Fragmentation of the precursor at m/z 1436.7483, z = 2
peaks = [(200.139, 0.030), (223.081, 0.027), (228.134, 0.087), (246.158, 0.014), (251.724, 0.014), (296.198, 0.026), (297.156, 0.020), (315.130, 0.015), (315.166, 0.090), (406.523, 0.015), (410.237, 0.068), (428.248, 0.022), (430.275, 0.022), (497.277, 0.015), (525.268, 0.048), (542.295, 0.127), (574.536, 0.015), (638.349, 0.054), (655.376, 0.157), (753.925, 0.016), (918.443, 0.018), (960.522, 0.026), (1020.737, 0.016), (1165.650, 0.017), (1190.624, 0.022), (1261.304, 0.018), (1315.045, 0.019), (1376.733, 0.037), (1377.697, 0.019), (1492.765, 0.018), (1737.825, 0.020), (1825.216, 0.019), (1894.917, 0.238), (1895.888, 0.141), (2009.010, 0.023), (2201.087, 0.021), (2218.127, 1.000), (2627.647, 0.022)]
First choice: NISLNIPLISANMDSVTESQMAIALAR (prob. 90%)
PTMs: none
Precursor error: -0.5 ppm
Intensity explained: 81%
Protein: Inosine-5'-monophosphate dehydrogenase (guaB, A0A060HU17)
Residues: 36-62
Organism: Nitrososphaera viennensis
Precursor neutral mass: 2871.482 Da
Marked peaks: a2 (200.139), b2 (228.134), y2 (246.158), b3-H2O (297.156), b3 (315.166), b4-H2O (410.237), b4 (428.248), y4 (430.275), b5-NH3 (525.268), b5 (542.295), b6-NH3 (638.349), b6 (655.376), y9 (960.522), y11 (1190.624), y13 (1376.733), y18 (1894.917), y21-NH3 (2201.087), y21 (2218.127)

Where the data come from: Sample from Nitrososphaera viennensis EN76. Conditions of this sample: strain: EN76; material: cells; treatment: copper limitation (TETA chelator); time: 13 days; extract: TRIzol protein extract. Protease used: trypsin. The mass spectrometer was Q Exactive Plus. Where isotope peaks gave a fragment's charge, it was converted to its singly charged m/z.